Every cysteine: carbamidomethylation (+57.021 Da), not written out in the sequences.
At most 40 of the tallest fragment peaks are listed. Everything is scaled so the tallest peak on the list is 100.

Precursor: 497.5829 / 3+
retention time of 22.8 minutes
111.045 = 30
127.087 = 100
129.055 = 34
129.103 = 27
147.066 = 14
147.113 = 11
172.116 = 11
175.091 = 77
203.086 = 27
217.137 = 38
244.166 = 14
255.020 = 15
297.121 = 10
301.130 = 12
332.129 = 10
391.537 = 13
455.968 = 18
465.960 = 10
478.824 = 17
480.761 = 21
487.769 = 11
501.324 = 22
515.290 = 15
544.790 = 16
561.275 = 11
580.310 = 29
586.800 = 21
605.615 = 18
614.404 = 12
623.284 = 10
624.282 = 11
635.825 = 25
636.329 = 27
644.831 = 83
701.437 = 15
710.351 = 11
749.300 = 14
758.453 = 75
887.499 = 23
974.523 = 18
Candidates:
1. AMEANSEGSLTRPK (very strong, 99%)
PTMs: none
Molecular formula: C60H103N19O23S
Monoisotopic mass: 1489.7195 Da
Mass error: +4.9 ppm
Intensity explained: 52%
Cleavages seen: 11 of 13
Organism: Homo sapiens
Precursor neutral mass: 1489.727 Da
Residues whose order the peaks leave open: L10-R12
Ions assigned:
  147.113 y1
  244.166 y2
  614.404 y5
  701.437 y6
  758.453 y7
  887.499 y8
  974.523 y9
  487.769 y9++
  544.790 y10++
  580.310 y11++
  644.831 y12++
  710.351 y13++
  203.086 b2
  332.129 b3
  129.103 y1-H2O
  635.825 y12-H2O++
  175.091 a2
  636.329 y12-H2O++ iso1

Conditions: The origin of the sample is Homo sapiens. Fragmentation: HCD.